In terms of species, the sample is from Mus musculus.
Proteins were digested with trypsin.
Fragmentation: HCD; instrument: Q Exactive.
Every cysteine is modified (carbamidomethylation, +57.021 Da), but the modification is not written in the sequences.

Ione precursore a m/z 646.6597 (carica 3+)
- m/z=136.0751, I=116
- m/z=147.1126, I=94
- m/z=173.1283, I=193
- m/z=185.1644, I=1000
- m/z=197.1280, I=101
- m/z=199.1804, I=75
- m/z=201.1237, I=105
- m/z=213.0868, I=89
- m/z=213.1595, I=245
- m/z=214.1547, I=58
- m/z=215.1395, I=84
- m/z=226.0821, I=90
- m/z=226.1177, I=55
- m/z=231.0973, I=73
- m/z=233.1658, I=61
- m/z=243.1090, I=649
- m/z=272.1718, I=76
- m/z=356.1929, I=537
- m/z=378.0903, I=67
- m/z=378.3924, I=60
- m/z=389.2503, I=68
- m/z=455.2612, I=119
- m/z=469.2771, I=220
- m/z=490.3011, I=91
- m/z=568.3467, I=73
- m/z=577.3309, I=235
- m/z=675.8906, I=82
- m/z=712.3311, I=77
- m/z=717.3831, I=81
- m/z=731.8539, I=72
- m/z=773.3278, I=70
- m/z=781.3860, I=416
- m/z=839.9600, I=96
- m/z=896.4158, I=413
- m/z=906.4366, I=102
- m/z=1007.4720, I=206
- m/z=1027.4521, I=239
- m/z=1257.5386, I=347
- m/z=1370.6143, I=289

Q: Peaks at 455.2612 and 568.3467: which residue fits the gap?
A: Peak-to-peak difference 113.0855; matches leucine or isoleucine (L/I), residue mass 113.0841.

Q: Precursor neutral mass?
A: 1936.957 Da, calculated as (m/z − 1.00728) × 3.

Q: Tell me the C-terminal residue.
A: It is lysine (K).

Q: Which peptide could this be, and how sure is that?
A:
1) VINQILTEMDGM(+15.99)STK(+114.04)K: 0.99

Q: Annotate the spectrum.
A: 147.1126 y1; 389.2503 y2; 490.3011 y3; 577.3309 y4; 781.3860 y6; 896.4158 y7; 1027.4521 y8; 1257.5386 y10; 1370.6143 y11; 213.1595 b2; 455.2612 b4; 568.3467 b5; 717.3831 y6-CH4SO; 185.1644 a2; 197.1280 internal LT-H2O; 213.0868 internal TE-H2O; 215.1395 internal LT; 231.0973 internal TE; 243.1090 internal NQ; 356.1929 internal INQ; 469.2771 internal INQI

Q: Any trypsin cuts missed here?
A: Missed sites: 0.

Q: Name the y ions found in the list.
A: y1, y2, y3, y4, y6, y7, y8, y10 and y11.